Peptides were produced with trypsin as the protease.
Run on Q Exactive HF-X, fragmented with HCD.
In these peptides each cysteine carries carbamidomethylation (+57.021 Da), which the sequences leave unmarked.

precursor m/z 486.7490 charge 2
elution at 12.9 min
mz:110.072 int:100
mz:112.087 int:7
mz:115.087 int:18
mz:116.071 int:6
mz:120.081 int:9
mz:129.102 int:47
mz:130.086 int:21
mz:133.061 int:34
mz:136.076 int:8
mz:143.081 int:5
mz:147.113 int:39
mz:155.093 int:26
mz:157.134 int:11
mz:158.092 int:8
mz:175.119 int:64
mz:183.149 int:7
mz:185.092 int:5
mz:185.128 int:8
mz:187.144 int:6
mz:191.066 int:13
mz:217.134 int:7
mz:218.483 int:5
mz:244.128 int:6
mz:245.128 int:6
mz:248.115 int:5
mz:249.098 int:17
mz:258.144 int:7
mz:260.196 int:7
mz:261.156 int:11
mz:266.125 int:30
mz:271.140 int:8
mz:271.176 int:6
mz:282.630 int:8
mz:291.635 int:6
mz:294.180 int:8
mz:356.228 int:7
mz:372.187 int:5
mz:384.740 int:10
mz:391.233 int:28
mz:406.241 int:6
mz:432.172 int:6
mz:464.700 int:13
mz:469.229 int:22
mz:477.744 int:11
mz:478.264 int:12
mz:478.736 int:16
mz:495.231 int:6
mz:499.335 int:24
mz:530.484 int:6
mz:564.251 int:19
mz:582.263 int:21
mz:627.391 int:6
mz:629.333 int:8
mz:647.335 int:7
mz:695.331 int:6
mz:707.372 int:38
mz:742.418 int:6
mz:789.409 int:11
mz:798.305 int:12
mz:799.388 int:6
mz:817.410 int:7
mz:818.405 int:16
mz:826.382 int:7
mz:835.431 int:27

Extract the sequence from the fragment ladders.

Since the precursor at m/z 486.7490 has charge 2+, its neutral mass is 971.483 Da.

y ladder, starting at 19.018 for water plus a proton, read from the C-terminus:
y1 147.113: +128.095 = K
y2 294.180: +147.067 = F
y3 391.233: +97.053 = P
y4 478.264: +87.031 = S
y6 707.372: +229.108 = a mass that would fit Q + T
y7 835.431: +128.059 = Q
From the end of the y ladder to the whole peptide (MH+): 137.06 = H

b fragments, read from the N-terminus, starting with one proton (1.007):
b2 266.125: +265.118 = a mass that would fit H + Q
b4 495.231: +229.106 = a mass that would fit Q + T
b5 582.263: +87.032 = S
b7 826.382: +244.119 = a mass that would fit F + P, or L/I + M
Remaining mass between the last b ion and MH+ - H2O: 128.10 = K

These singly charged ions give only part of the sequence: HQ[gap 229.106]SPFK.

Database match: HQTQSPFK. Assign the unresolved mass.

Gap 229.106 -> TQ (229.106)
Calculated mass 971.482 Da; observed 971.483 Da.

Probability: 0.99
Peaks accounted for:
| m/z | ion |
|---|---|
| 110.072 | imm. H |
| 120.081 | imm. F |
| 129.102 | y1-H2O |
| 130.086 | y1-NH3 |
| 147.113 | y1 |
| 185.092 | SP internal |
| 217.134 | PF-CO internal |
| 245.128 | PF internal |
| 249.098 | b2-NH3 |
| 266.125 | b2 |
| 282.630 | b5-H2O(2+) |
| 291.635 | b5(2+) |
| 294.180 | y2 |
| 391.233 | y3 |
| 477.744 | parent-H2O(2+) |
| 478.264 | y4 |
| 495.231 | b4 |
| 564.251 | b5-H2O |
| 582.263 | b5 |
| 707.372 | y6 |
| 818.405 | y7-NH3 |
| 826.382 | b7 |
| 835.431 | y7 |